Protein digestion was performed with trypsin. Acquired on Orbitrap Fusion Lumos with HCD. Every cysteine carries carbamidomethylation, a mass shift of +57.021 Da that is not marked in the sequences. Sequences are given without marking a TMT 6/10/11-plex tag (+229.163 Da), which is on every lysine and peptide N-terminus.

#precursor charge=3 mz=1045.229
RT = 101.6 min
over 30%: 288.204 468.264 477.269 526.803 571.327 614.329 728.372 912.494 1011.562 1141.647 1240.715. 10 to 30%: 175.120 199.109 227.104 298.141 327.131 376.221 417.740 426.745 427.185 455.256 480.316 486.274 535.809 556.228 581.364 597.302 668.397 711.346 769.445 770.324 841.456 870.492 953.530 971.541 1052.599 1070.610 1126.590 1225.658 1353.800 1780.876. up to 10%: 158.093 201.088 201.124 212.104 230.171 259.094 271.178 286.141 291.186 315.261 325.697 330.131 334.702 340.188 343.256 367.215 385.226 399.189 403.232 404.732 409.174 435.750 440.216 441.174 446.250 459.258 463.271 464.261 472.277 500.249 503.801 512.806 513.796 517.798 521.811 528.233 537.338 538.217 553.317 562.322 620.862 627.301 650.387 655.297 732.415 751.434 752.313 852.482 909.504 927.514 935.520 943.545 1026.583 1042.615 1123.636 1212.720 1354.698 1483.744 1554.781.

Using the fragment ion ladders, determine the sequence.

Precursor m/z 1045.229 at 3+ works out to 3132.665 Da neutral mass.

y series (read from the C-terminus; start 19.018, water plus a proton):
y1 175.120: +156.102 = R
y2 288.204: +113.084 = L/I
y3 403.232: +115.028 = D
y5 614.329: +211.097 = maybe N + P; order not shown
y6 728.372: +114.043 = N
y7 841.456: +113.084 = L/I
y8 912.494: +71.038 = A
y9 1011.562: +99.068 = V
y10 1126.590: +115.028 = D
y11 1225.658: +99.068 = V
y12 1354.698: +129.040 = E
y13 1483.744: +129.046 = E
y14 1554.781: +71.037 = A
y16 1780.876: +226.095 = maybe E + P; order not shown
Final y -> MH+: 1352.80 = an open gap

From the N-terminus, the b series, with one proton (1.007) as its origin:
b1 343.256: +342.249 = L/I with the terminal +229.16
b2 480.316: +137.060 = H
b3 581.364: +101.048 = T
b4 668.397: +87.033 = S
b5 769.445: +101.048 = T
b6 870.492: +101.047 = T
b7 971.541: +101.049 = T
b8 1070.610: +99.069 = V
b9 1141.647: +71.037 = A
b10 1240.715: +99.068 = V
b11 1353.800: +113.085 = L/I

Reading, N- to C-terminus: LHTSTTTVAVL[gap 226.095]AEEVDVALN[gap 211.097]DLR (unresolved stretches are given as masses). Leu and Ile weigh the same, so both are written L.

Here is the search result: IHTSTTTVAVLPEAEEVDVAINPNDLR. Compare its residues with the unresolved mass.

- PE: calculated 226.095, observed 226.095
- PN: calculated 211.096, observed 211.097
Whole peptide: calculated 3132.651 Da, measured 3132.665.

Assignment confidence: 99%
Matched peaks: b7-H2O++ (477.269), y2 (288.204), b9 (1141.647), b8-H2O++ (526.803), b9++ (571.327), y9 (1011.562), y8 (912.494), y6 (728.372), y5 (614.329), b10 (1240.715), int PE (227.104), y10 (1126.590), b7++ (486.274), int PEA (298.141), b8 (1070.610), y7 (841.456), b7-H2O (953.530), b6-H2O++ (426.745), b2 (480.316), y16 (1780.876), b7 (971.541), int PEAE (427.185), y1 (175.120), int PEAEE (556.228), b8++ (535.809), y11 (1225.658), b11 (1353.800), b8-H2O (1052.599), y5-NH3 (597.302), b3 (581.364), b4 (668.397), b5 (769.445), y6-NH3 (711.346), int PE-CO (199.109), b5-H2O++ (376.221), b6 (870.492), int PND (327.131), b6++ (435.750), b9-H2O++ (562.322), b1 (343.256), y12 (1354.698), b5++ (385.226), b6-H2O (852.482), y14 (1554.781), int EAE (330.131), int PEAEEV (655.297), y13 (1483.744), int EA (201.088), b4-H2O++ (325.697), whole tag (230.171), a8 (1042.615), b4++ (334.702), b5-H2O (751.434), int EE (259.094), b10++ (620.862), a10 (1212.720), y2-NH3 (271.178), b9-H2O (1123.636), int NP (212.104), int PNDL (440.216), int DVA (286.141), b3++ (291.186), y4-NH3 (500.249), int TV (201.124), int NPND (441.174), a1 (315.261), y3 (403.232), y1-NH3 (158.093), b4-H2O (650.387), a7 (943.545), int LPE (340.188)